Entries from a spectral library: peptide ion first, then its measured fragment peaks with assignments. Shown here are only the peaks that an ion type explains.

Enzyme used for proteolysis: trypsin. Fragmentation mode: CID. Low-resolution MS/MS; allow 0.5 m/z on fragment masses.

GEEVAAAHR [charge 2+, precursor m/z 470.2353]
159.05 5 a2
175.06 6 y1
186.98 20 b2
312.31 17 y2
316.07 31 b3
368.29 36 y7-H2O++
377.28 30 y7++
383.19 29 y3
384.19 4 y3 M+1
387.14 13 a4
415.14 14 b4
416.13 3 b4 M+1
454.24 56 y4
455.27 10 y4 M+1
458.20 7 a5
461.38 41 prec-H2O++
486.20 8 b5
525.29 100 y5
526.28 22 y5 M+1
529.28 6 a6
539.28 3 b6-H2O
557.27 8 b6
600.29 3 a7
624.36 36 y6
625.36 10 y6 M+1
628.33 5 b7
753.43 17 y7
754.49 5 y7 M+1
765.37 10 b8
766.43 3 b8 M+1
Reliability: confident, 99%

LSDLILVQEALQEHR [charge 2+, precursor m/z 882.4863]
312.19 10 y2
316.06 8 b3
429.15 14 b4
441.23 18 y3
524.36 8 b5-H2O
542.20 18 b5
569.31 26 y4
611.68 8 y10++
637.42 8 b6-H2O
655.50 14 b6
668.46 10 y11++
682.39 25 y5
725.08 21 y12++
736.48 15 b7-H2O
753.37 59 y6
782.52 11 y13++
826.14 10 y14++
854.51 9 a8
864.43 100 y7-H2O or b8-H2O
983.59 8 a9
993.49 16 y8-NH3 or b9-H2O
1010.56 88 y8
1082.50 15 b10
1083.67 11 b10 M+1
1092.58 8 y9-NH3
1109.65 74 y9
1110.61 29 y9 M+1
1195.70 10 b11
1222.69 71 y10
1223.70 32 y10 M+1
1335.84 10 y11
Reliability: confident, 99%

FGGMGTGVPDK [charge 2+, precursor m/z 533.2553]
262.08 12 b3 or y2
341.27 7 y3-H2O
359.19 100 y3
375.22 9 b4-H2O
393.06 10 b4
458.33 7 y4
515.40 60 y5
516.30 17 y5 M+1
524.28 76 prec-H2O++
616.34 9 y6
673.40 53 y7
689.33 92 b8-H2O
707.36 29 b8
804.44 10 y8 or b9
861.43 21 y9
918.54 14 y10
Reliability: confident, 99%